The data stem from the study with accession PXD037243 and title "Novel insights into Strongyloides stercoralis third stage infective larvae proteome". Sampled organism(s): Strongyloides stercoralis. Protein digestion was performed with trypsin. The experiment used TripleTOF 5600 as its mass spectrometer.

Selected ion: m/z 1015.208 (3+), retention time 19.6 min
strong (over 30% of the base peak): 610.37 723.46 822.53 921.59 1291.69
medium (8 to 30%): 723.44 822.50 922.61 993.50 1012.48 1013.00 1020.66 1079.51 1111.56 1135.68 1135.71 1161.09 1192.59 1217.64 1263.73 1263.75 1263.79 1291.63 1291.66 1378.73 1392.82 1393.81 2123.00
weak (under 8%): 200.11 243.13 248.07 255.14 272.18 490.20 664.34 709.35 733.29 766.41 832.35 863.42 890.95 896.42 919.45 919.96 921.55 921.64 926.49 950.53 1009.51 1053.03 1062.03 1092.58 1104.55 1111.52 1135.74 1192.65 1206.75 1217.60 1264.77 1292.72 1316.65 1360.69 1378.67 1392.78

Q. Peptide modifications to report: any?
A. Yes, this peptide carries carbamidomethylation on C15.

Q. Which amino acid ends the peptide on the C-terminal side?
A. Arginine, R.

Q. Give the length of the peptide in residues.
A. It contains 30 residues.

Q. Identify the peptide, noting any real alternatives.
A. AQVTAHTGPSELVSC[+57.0215]LEGADVVVIPAGLPR [confident, 99%]

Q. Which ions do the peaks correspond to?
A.
internal SC[+57.0215] 248.07
y(2)-NH3 255.14
y(2) 272.18
y(6) 610.37
b(7) 709.35
y(7) 723.44
y(8) 822.53
b(17)++ 890.95
b(18)++ 919.45
y(9) 921.59
y(18)++ 926.49
p-NH3+++ 1009.51
b(20)++ 1012.48
y(10) 1020.66
b(11) 1079.51
b(22)++ 1111.52
y(11) 1135.68
b(23)++ 1161.09
b(12) 1192.59
b(24)++ 1217.60
y(13) 1263.75
b(13) 1291.66
b(14)-H2O 1360.69
b(14) 1378.67
y(14) 1392.78
b(21) 2123.00

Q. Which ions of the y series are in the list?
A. y2, y6, y7, y8, y9, y10, y11, y13, y14 and y18.